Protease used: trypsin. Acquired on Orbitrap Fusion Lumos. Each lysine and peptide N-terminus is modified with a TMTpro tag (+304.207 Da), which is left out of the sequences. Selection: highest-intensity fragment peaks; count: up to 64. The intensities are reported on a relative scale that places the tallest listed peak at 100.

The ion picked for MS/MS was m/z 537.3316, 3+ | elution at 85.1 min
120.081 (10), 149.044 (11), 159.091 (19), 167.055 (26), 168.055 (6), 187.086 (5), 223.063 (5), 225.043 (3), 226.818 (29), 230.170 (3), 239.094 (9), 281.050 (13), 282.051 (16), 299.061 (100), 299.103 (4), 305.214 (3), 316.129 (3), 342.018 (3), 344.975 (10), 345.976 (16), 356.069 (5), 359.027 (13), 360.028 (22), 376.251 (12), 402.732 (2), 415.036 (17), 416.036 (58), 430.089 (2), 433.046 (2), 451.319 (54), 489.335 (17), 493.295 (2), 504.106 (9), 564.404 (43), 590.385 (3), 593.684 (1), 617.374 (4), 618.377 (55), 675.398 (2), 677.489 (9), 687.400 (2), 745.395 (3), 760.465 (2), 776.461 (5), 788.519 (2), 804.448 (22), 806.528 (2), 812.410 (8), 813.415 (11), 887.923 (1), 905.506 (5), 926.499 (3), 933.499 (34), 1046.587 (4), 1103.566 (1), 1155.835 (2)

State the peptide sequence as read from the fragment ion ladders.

The precursor has m/z 537.3316 and charge 3+, which gives a neutral mass of 1608.973 Da.

Take water plus a proton (19.018) as the start and read the y series from the C-terminus:
y1 451.319: +432.301 = K(+304.21)
y2 564.404: +113.085 = L/I
y3 677.489: +113.085 = L/I
y4 806.528: +129.039 = E
Remainder from the last y ion to MH+: 803.45 = residues left unassigned

Stepping through the b ions from the N-terminus, beginning from a proton (1.007):
b1 376.251: +375.244 = A with the terminal +304.21
b2 489.335: +113.084 = L/I
b3 618.377: +129.042 = E
b5 933.499: +315.122 = possibly E + W (order not shown)
b6 1046.587: +113.088 = L/I
How far from the last b ion to MH+ minus water? 545.38 = possibly K(+304.21) + L/I (order not shown)

b 618.377 plus y 806.528 differs from the neutral mass plus two protons by 186.08 = W

The matched sequence, ALEWEILK, has a theoretical mass of 1608.974 Da. The masses do not tell L from I, so that choice is not read from the ladders.

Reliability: 99%
Ion assignments: 159.091 imm(W), 305.214 tag ion, 376.251 b1, 451.319 y1, 489.335 b2, 564.404 y2, 590.385 a3, 618.377 b3, 677.489 y3, 788.519 y4-H2O, 806.528 y4, 905.506 a5, 933.499 b5, 1046.587 b6